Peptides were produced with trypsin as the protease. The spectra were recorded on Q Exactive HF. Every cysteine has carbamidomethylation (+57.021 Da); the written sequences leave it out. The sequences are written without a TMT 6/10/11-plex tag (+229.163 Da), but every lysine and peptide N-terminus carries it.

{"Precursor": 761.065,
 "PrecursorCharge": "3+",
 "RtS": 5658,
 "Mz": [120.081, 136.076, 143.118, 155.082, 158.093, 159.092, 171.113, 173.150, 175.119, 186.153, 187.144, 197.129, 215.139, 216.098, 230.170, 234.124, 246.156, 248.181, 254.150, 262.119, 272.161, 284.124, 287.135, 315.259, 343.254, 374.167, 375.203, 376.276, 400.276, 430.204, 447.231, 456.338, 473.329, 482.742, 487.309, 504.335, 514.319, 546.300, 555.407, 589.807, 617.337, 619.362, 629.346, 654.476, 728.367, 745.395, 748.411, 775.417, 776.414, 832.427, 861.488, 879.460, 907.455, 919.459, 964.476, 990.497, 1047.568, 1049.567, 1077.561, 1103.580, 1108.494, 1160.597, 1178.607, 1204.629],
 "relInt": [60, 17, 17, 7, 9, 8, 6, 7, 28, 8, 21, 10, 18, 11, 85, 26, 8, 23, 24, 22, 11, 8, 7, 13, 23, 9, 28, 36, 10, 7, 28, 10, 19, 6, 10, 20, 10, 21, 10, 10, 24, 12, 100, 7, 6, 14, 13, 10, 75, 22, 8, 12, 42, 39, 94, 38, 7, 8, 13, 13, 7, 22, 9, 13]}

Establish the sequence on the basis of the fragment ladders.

The precursor at m/z 761.065, charge 3+, has a neutral mass of 2280.173 Da.

y ladder from the C-terminus, baseline water + proton = 19.018:
y1 175.119: +156.101 = R
y2 246.156: +71.037 = A
y4 447.231: +201.075 = perhaps N + S (order unknown)
y5 546.300: +99.069 = V
y6 617.337: +71.037 = A
y7 745.395: +128.058 = Q
y8 832.427: +87.032 = S
y9 919.459: +87.032 = S
y10 990.497: +71.038 = A
y11 1103.580: +113.083 = L/I
y12 1204.629: +101.049 = T
From: last y ion; to: whole peptide (MH+); difference: 1076.55 = an unresolved gap

We read the b series from the N-terminus, starting from a proton (1.007):
b1 343.254: +342.247 = L/I with the terminal +229.16
b2 400.276: +57.022 = G
b3 514.319: +114.043 = N
b4 629.346: +115.027 = D
b5 776.414: +147.068 = F
b6 907.455: +131.041 = M
b7 964.476: +57.021 = G
b8 1077.561: +113.085 = L/I
b9 1178.607: +101.046 = T

Together the steps give LGNDFMGLTLASSQAV{201.075}AR, with each open stretch written as its mass. L stands for leucine or isoleucine, which have the same mass.

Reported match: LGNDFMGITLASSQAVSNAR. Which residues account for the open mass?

- SN: calculated 201.075, observed 201.075
Peptide mass: 2280.174 Da (calculated).

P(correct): 0.99
Annotated peaks: 175.119 -> y1, 246.156 -> y2, 447.231 -> y4, 546.300 -> y5, 617.337 -> y6, 745.395 -> y7, 832.427 -> y8, 919.459 -> y9, 990.497 -> y10, 1103.580 -> y11, 1204.629 -> y12, 343.254 -> b1, 400.276 -> b2, 514.319 -> b3, 629.346 -> b4, 776.414 -> b5, 907.455 -> b6, 964.476 -> b7, 1077.561 -> b8, 1178.607 -> b9, 158.093 -> y1-NH3, 430.204 -> y4-NH3, 728.367 -> y7-NH3, 1160.597 -> b9-H2O, 315.259 -> a1, 879.460 -> a6, 1049.567 -> a8, 143.118 -> internal GI-CO, 171.113 -> internal GI, 187.144 -> internal IT-CO, 197.129 -> internal IT-H2O, 215.139 -> internal IT, 216.098 -> internal SQ, 254.150 -> internal GIT-H2O, 272.161 -> internal GIT, 287.135 -> internal SQA, 374.167 -> internal ASSQ, 120.081 -> imm(F), 230.170 -> intact tag